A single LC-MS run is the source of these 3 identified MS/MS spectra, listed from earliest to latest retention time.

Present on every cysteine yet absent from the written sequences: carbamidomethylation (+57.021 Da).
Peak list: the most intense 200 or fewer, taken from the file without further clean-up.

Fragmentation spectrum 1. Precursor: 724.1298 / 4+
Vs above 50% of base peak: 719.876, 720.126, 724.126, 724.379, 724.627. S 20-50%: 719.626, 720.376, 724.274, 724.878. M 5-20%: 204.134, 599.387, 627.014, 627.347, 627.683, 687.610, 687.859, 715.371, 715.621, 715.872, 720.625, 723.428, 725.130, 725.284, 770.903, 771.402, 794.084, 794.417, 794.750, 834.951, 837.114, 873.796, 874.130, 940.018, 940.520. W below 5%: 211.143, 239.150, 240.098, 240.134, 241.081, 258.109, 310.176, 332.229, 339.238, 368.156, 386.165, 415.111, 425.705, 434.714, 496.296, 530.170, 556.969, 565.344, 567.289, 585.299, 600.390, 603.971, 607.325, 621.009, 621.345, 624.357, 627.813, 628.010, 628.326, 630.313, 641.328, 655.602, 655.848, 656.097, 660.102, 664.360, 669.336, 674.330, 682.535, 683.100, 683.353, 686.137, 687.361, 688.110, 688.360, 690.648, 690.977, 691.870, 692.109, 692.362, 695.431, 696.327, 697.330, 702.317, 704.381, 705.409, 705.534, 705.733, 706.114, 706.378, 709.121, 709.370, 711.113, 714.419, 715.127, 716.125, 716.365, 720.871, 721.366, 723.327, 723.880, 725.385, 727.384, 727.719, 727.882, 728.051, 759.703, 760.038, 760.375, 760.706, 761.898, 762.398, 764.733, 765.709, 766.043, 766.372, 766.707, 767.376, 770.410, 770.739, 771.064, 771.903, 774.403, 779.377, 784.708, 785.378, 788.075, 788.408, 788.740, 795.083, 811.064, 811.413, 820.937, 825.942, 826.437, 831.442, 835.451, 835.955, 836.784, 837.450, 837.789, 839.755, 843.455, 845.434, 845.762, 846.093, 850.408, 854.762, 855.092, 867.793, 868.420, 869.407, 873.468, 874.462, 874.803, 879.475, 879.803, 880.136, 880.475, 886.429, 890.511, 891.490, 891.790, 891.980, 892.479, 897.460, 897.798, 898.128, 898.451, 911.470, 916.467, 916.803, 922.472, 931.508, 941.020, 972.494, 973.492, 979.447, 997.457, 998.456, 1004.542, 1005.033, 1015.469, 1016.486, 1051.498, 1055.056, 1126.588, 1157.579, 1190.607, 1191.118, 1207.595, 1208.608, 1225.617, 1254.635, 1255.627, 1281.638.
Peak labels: 204.134 y2 +GK | 332.229 y3 +K | 599.387 y6 +GPL | 714.419 y7 +D | 843.455 y8 +E | 972.494 y9 +E | 1157.579 y11 +GQ | 1254.635 y12 +P | 627.813 y12(2+) | 691.870 y13(2+) +K | 727.384 y14(2+) +A | 770.903 y15(2+) +S | 834.951 y16(2+) +K | 556.969 y16(3+) | 891.490 y17(2+) +L | 940.018 y18(2+) +P | 627.014 y18(3+) | 1004.542 y19(2+) +E | 1055.056 y20(2+) +T | 770.410 y22(3+) +EA | 794.084 y23(3+) +A | 836.784 y24(3+) +K | 879.475 y25(3+) +Q | 258.109 b2 +EQ | 386.165 b3 +Q | 585.299 b5 +KA | 785.378 b7 +EA | 886.429 b8 +T | 1015.469 b9 +E | 1225.617 b11 +PL | 765.709 b21(3+) | 784.708 b22(3+) +G | 1281.638 b24(2+) +PL | 854.762 b24(3+) | 916.467 b26(3+) +KG | 683.353 y13-17(2+) | 761.898 y15-18(2+) | 825.942 y16-18(2+) | 931.508 y18-17(2+) | 240.098 b2-18 | 241.081 b2-17 | 368.156 b3-18 | 567.289 b5-18 | 696.327 b6-18 | 868.420 b8-18 | 869.407 b8-17 | 434.714 b8-18(2+) | 997.457 b9-18 | 1207.595 b11-18 | 719.626 precursor-18(4+) | 719.876 precursor-17(4+) | 724.126 precursor(4+) | 211.143 int. PL | 339.238 int. PLK | 600.390 y6 13C | 627.347 y18(3+) 13C | 627.683 y18(3+) 13C2 | 697.330 b6-18 13C | 720.126 precursor-17(4+) 13C | 720.376 precursor-17(4+) 13C2 | 720.625 precursor-17(4+) 13C3 | 724.379 precursor(4+) 13C | 724.627 precursor(4+) 13C2 | 724.878 precursor(4+) 13C3 | 727.882 y14(2+) 13C | 762.398 y15-18(2+) 13C | 766.043 b21(3+) 13C | 766.372 b21(3+) 13C2 | 766.707 b21(3+) 13C3 | 770.739 y22(3+) 13C | 771.402 y15(2+) 13C | 771.903 y15(2+) 13C2 | 794.417 y23(3+) 13C | 794.750 y23(3+) 13C2 | 795.083 y23(3+) 13C3 | 826.437 y16-18(2+) 13C | 835.451 y16(2+) 13C | 835.955 y16(2+) 13C2 | 837.114 y24(3+) 13C | 837.450 y24(3+) 13C2 | 837.789 y24(3+) 13C3 | 855.092 b24(3+) 13C | 879.803 y25(3+) 13C | 880.136 y25(3+) 13C2 | 880.475 y25(3+) 13C3 | 916.803 b26(3+) 13C | 940.520 y18(2+) 13C | 941.020 y18(2+) 13C2 | 973.492 y9 13C | 998.456 b9-18 13C | 1208.608 b11-18 13C
Putative peptide: EQQKAEATEPLKSAKPGQEEDGPLKGK
Confidence: very high
Close rivals: nothing close
Modified residues: none
Calculated monoisotopic mass: 2892.4829 Da
Cleavages seen: 22 of 26
Order taken from the database: E1-Q2, E6-A7, G17-Q18, P23-L24

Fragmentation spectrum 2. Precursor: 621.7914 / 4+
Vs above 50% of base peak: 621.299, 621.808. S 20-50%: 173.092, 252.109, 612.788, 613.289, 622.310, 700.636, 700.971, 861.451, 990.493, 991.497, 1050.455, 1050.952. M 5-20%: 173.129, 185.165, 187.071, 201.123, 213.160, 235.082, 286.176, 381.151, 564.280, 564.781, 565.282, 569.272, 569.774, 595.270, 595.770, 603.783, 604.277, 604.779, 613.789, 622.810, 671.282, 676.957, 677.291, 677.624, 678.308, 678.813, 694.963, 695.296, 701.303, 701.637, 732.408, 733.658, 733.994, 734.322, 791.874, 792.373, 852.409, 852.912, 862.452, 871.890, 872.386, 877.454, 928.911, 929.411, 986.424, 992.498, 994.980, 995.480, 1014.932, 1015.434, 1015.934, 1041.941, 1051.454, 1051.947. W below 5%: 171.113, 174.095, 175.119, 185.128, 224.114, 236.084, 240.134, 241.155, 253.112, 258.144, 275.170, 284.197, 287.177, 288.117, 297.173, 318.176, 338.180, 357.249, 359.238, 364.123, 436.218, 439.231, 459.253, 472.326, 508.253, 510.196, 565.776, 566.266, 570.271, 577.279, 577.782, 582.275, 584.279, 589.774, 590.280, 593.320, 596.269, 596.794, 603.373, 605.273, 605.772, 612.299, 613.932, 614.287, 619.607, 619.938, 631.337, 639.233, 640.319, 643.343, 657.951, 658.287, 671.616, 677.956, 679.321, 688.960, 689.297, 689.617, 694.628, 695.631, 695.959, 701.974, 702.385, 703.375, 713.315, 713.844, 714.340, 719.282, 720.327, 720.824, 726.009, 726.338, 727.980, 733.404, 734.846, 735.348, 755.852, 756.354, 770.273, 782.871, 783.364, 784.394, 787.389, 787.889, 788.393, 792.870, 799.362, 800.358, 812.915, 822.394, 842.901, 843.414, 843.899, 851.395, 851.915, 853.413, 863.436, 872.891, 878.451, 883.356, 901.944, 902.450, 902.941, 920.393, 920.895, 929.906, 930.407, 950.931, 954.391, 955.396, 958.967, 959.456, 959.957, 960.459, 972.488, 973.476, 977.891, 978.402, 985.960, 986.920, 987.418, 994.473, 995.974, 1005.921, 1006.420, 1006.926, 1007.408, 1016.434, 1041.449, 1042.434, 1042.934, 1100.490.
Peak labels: 318.176 y3 +NGK | 224.114 y4(2+) +E | 584.279 y5 +H | 713.315 y6 +E | 577.279 y9(2+) +RFH | 678.308 y11(2+) +SD | 734.846 y12(2+) +L | 791.874 y13(2+) +N | 871.890 y14(2+) +C | 928.911 y15(2+) +N | 619.607 y15(3+) | 986.424 y16(2+) +D | 657.951 y16(3+) | 1014.932 y17(2+) +G | 676.957 y17(3+) | 1050.455 y18(2+) +A | 700.636 y18(3+) | 733.658 y19(3+) +V | 173.092 b2 +TA | 286.176 b3 +L | 950.931 b17(2+) | 566.266 y5-18 | 782.871 y13-18(2+) | 783.364 y13-17(2+) | 920.393 y15-17(2+) | 1005.921 y17-18(2+) | 1006.420 y17-17(2+) | 1041.449 y18-18(2+) | 1041.941 y18-17(2+) | 284.197 int. ALV | 381.151 int. HEN | 510.196 int. EHEN | 174.095 b2 13C | 287.177 b3 13C | 577.782 y9(2+) 13C | 619.938 y15(3+) 13C | 658.287 y16(3+) 13C | 677.291 y17(3+) 13C | 677.624 y17(3+) 13C2 | 677.956 y17(3+) 13C3 | 678.813 y11(2+) 13C | 700.971 y18(3+) 13C | 701.303 y18(3+) 13C2 | 701.637 y18(3+) 13C3 | 733.994 y19(3+) 13C | 734.322 y19(3+) 13C2 | 735.348 y12(2+) 13C | 792.373 y13(2+) 13C | 792.870 y13(2+) 13C2 | 872.386 y14(2+) 13C | 872.891 y14(2+) 13C2 | 920.895 y15-17(2+) 13C | 929.411 y15(2+) 13C | 929.906 y15(2+) 13C2 | 930.407 y15(2+) 13C3 | 986.920 y16(2+) 13C | 987.418 y16(2+) 13C2 | 1006.926 y17-17(2+) 13C | 1015.434 y17(2+) 13C | 1015.934 y17(2+) 13C2 | 1016.434 y17(2+) 13C3 | 1042.434 y18-17(2+) 13C | 1042.934 y18-17(2+) 13C2 | 1050.952 y18(2+) 13C | 1051.454 y18(2+) 13C2 | 1051.947 y18(2+) 13C3
Putative peptide: TALVAGDNCNLSDRFHEHENGK
Confidence: very high
Close rivals: nothing close
Modified residues: only the fixed ones
Calculated monoisotopic mass: 2483.1248 Da
Cleavages seen: 15 of 21
Order taken from the database: T1-A2, S12-D13, R14-H16, N20-K22

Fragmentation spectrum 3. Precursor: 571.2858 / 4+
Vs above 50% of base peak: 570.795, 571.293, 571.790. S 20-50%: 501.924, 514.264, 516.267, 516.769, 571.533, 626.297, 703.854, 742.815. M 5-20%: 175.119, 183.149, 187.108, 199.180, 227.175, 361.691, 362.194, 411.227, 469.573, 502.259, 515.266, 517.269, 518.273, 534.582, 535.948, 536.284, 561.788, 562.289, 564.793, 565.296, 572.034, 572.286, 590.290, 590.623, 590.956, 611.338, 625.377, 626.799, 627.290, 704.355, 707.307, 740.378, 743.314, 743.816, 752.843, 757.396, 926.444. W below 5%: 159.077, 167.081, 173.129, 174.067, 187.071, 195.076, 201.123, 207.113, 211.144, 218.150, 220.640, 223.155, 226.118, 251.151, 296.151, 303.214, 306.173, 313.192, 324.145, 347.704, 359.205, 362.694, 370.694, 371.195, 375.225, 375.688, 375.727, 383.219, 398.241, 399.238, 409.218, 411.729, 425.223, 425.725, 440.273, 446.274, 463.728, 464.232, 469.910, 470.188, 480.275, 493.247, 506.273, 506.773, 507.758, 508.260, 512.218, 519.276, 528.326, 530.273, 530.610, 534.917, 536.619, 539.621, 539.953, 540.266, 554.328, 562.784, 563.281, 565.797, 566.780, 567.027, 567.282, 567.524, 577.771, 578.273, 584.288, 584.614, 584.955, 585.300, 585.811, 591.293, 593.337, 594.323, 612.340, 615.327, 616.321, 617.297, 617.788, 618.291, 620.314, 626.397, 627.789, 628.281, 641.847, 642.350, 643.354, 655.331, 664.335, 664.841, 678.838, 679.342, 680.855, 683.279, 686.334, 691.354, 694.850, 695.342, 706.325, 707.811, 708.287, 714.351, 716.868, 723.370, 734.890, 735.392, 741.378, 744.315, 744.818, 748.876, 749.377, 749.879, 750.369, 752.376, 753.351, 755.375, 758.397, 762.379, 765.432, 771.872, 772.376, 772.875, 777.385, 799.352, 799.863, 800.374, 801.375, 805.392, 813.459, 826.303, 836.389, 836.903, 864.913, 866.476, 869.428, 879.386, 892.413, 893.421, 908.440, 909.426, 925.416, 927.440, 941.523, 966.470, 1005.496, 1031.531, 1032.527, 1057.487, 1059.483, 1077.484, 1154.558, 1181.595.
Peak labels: 175.119 y1 +R | 303.214 y2 +K | 440.273 y3 +H | 220.640 y3(2+) | 611.338 y5 +GN | 306.173 y5(2+) | 740.378 y6 +E | 370.694 y6(2+) | 869.428 y7 +E | 926.444 y8 +G | 463.728 y8(2+) | 1057.487 y9 +M | 577.771 y10(2+) +P | 626.297 y11(2+) +P | 590.290 y15(3+) | 399.238 b3 +RLE | 514.264 b4 +D | 409.218 b6(2+) +FR | 1031.531 b8 +VD | 516.267 b8(2+) | 564.793 b9(2+) +P | 678.838 b11(2+) +PM | 771.872 b13(2+) +GE | 836.389 b14(2+) +E | 361.691 y6-18(2+) | 908.440 y8-18 | 909.426 y8-17 | 617.297 y11-18(2+) | 617.788 y11-17(2+) | 507.758 b8-17(2+) | 566.780 precursor-18(4+) | 567.027 precursor-17(4+) | 512.218 int. PPMGE | 518.273 int. DFRV | 362.194 y6-18(2+) 13C | 362.694 y6-18(2+) 13C2 | 371.195 y6(2+) 13C | 508.260 b8-17(2+) 13C | 515.266 b4 13C | 516.769 b8(2+) 13C | 517.269 b8(2+) 13C2 | 519.276 int. DFRV 13C | 565.296 b9(2+) 13C | 565.797 b9(2+) 13C2 | 567.282 precursor-17(4+) 13C | 578.273 y10(2+) 13C | 590.623 y15(3+) 13C | 590.956 y15(3+) 13C2 | 591.293 y15(3+) 13C3 | 612.340 y5 13C | 618.291 y11-17(2+) 13C | 626.799 y11(2+) 13C | 679.342 b11(2+) 13C | 741.378 y6 13C | 772.376 b13(2+) 13C | 772.875 b13(2+) 13C2 | 927.440 y8 13C | 1032.527 b8 13C
Putative peptide: RLEDFRVDPPMGEEGNHKR
Confidence: very high
Close rivals: nothing close
Modified residues: none
Calculated monoisotopic mass: 2281.1022 Da
Cleavages seen: 13 of 18
Order taken from the database: R1-E3, F5-R6, V7-D8, G15-N16

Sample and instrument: Species of origin: Homo sapiens. The sample: strain: HEK293T; material: cells. Protease used: trypsin. Dissociation method: HCD.